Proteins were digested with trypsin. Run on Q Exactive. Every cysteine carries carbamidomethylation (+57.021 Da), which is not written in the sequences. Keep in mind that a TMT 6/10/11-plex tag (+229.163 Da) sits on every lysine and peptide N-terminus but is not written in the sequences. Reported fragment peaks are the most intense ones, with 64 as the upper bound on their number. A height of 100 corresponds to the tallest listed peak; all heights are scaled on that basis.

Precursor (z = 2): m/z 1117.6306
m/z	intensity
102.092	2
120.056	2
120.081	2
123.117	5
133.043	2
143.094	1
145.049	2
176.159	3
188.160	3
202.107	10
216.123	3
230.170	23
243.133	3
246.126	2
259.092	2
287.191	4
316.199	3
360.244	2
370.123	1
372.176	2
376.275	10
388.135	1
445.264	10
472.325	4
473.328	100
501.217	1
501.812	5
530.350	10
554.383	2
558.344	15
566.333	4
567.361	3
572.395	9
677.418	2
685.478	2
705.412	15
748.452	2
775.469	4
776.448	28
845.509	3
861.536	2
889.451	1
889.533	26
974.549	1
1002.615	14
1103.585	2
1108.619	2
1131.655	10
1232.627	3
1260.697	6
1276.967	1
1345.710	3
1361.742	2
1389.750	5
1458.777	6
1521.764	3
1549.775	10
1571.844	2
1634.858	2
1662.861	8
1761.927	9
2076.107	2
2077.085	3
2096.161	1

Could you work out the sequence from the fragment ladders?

The neutral mass is 2233.247 Da for the 2+ precursor at m/z 1117.6306.

Starting from water plus a proton (19.018), the y series reads from the C-terminus:
y1 376.275: +357.257 = K(+229.16)
y2 473.328: +97.053 = P
y3 572.395: +99.067 = V
y4 685.478: +113.083 = L/I
y5 845.509: +160.031 = C(+57.02)
y6 974.549: +129.040 = E
y7 1103.585: +129.036 = E
y8 1232.627: +129.042 = E
y9 1345.710: +113.083 = L/I
Gap between the last y ion and the whole peptide (MH+): 888.54 = an unassigned stretch

Start at 1.007 (a proton) and follow the b series from the N-terminus:
b1 287.191: +286.184 = G with the terminal +229.16
b3 445.264: +158.073 = a mass that would fit A + S, or G + T
b4 558.344: +113.080 = L/I
b5 705.412: +147.068 = F
b6 776.448: +71.036 = A
b7 889.533: +113.085 = L/I
b8 1002.615: +113.082 = L/I
b9 1131.655: +129.040 = E
b10 1260.697: +129.042 = E
b11 1389.750: +129.053 = E
b12 1549.775: +160.025 = C(+57.02)
b13 1662.861: +113.086 = L/I
b14 1761.927: +99.066 = V
Subtracting water and the last b ion from MH+: 454.32 = a mass that would fit K(+229.16) + P

Putting the steps together: G<gap 158.073>LFALLEEECLVPK. This is not a full sequence. Any L could be I.

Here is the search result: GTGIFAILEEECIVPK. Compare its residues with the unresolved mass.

Gap 158.073 -> TG (158.069)
Whole peptide: calculated 2233.243 Da, measured 2233.247.

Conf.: 99%
Fragment assignments:
120.081 immonium F
133.043 immonium C(cam)
230.170 whole tag
243.133 int. LE
259.092 int. EE
287.191 b1
360.244 a2
370.123 int. EEE-H2O
372.176 int. LEE
376.275 y1
388.135 int. EEE
445.264 b3
473.328 y2
501.217 int. LEEE
530.350 a4
554.383 y3-H2O
558.344 b4
572.395 y3
677.418 a5
685.478 y4
705.412 b5
748.452 a6
776.448 b6
845.509 y5
861.536 a7
889.533 b7
974.549 y6
1002.615 b8
1103.585 y7
1108.619 precursor-H2O++
1131.655 b9
1232.627 y8
1260.697 b10
1345.710 y9
1361.742 a11
1389.750 b11
1549.775 b12
1634.858 a13
1662.861 b13
1761.927 b14